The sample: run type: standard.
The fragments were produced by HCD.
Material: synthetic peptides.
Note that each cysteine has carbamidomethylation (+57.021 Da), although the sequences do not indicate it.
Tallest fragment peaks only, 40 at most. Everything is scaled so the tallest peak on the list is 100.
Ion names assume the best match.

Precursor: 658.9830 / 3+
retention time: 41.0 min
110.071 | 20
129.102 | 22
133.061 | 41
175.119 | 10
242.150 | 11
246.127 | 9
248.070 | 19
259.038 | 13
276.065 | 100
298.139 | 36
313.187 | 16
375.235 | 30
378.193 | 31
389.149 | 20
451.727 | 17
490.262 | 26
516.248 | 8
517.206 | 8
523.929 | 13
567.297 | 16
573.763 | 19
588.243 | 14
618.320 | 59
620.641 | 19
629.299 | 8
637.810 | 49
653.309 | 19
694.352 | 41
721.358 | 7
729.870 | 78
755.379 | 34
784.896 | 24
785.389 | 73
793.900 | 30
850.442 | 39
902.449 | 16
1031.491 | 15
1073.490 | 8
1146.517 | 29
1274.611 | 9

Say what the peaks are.
- y1 +R, 175.119
- y3 +LS, 375.235
- y4 +D, 490.262
- y5 +Q, 618.320
- y6 +H, 755.379
- y6²⁺, 378.193
- y7 +F, 902.449
- y7²⁺, 451.727
- y8 +E, 1031.491
- y8²⁺, 516.248
- y9 +D, 1146.517
- y9²⁺, 573.763
- y10 +K, 1274.611
- y10²⁺, 637.810
- y11²⁺ +L, 694.352
- y12²⁺ +A, 729.870
- y13²⁺ +Q, 793.900
- y14²⁺ +L, 850.442
- y14³⁺, 567.297
- y15³⁺ +C, 620.641
- b2 +DC, 276.065
- b3 +L, 389.149
- b4 +Q, 517.206
- b5 +A, 588.243
- b9, 1073.490
- y10-NH3²⁺, 629.299
- y12-NH3²⁺, 721.358
- y13-H2O²⁺, 784.896
- y13-NH3²⁺, 785.389
- a2, 248.070
- precursor-NH3³⁺, 653.309
- int LQ, 242.150
- int LQA, 313.187
- H immonium, 110.071

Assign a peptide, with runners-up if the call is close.
DCLQALKDEFHQDLSR
Confidence in the match: 99%